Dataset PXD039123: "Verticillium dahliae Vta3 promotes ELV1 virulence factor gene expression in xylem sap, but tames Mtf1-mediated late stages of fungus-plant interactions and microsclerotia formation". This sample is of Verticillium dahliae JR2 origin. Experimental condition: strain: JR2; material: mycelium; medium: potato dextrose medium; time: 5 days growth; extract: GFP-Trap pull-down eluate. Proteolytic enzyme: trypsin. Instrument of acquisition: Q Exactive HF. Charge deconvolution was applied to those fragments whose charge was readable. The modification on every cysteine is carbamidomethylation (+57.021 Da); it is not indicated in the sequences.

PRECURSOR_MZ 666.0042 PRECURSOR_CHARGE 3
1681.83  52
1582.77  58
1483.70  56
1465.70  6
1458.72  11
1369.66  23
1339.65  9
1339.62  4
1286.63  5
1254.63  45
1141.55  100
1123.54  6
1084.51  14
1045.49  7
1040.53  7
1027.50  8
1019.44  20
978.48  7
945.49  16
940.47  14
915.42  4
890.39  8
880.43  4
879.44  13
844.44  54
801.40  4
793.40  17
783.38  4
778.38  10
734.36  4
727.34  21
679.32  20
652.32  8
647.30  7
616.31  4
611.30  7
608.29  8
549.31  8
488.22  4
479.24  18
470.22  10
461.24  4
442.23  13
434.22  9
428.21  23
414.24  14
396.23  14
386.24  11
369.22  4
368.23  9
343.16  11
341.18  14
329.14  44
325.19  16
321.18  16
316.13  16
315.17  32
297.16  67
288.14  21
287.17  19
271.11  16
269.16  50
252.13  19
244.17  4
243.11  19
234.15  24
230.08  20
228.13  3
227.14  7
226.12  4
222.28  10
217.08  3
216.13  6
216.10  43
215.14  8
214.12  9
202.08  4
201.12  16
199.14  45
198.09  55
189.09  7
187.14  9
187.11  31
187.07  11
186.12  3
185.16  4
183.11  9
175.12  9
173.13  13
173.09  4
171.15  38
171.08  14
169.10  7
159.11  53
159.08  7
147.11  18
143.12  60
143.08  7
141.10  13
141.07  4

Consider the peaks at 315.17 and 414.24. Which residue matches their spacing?
The residue matching the gap of 99.07 is valine (V), residue mass 99.07.

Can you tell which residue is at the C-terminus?
Residue: lysine (K).

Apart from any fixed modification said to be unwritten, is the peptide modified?
None to report.

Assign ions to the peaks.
{"int. AS-18": 141.07, "y1": 147.11, "int. AS": 159.08, "int. SV-28": 159.11, "int. SV-18": 169.10, "int. TS-18": 171.08, "int. VV-28": 171.15, "int. KG": 186.12, "int. GE": 187.07, "int. SV": 187.11, "int. TS": 189.09, "b3-18": 198.09, "int. VV": 199.14, "int. GGS": 202.08, "int. VN": 214.12, "b3": 216.10, "y2-18": 216.13, "int. LGG": 228.13, "int. ND": 230.08, "y2": 234.15, "a4": 287.17, "b4-18": 297.16, "b4": 315.17, "y3": 321.18, "int. VND": 329.14, "int. NDL": 343.16, "a5": 386.24, "b5-18": 396.23, "b5": 414.24, "int. VVND": 428.21, "int. VNDL": 442.23, "y5-18": 461.24, "y5": 479.24, "y6": 608.29, "y7-18": 647.30, "y16-17^2": 783.38, "y8": 793.40, "y9": 940.47, "y10": 1027.50, "y11": 1084.51, "y12-18": 1123.54, "y12": 1141.55, "y13": 1254.63, "y14": 1369.66, "y15-18": 1465.70, "y15": 1483.70, "y16": 1582.77, "y17": 1681.83}

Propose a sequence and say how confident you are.
GASVVVNDLGGSFKGEGTSSK - 99%

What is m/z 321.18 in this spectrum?
m/z 321.18 corresponds to y3, i.e. the last 3 residues (SSK), charge 1+.

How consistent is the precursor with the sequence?
m/z (calc) = 666.0042; error = -0.1 ppm.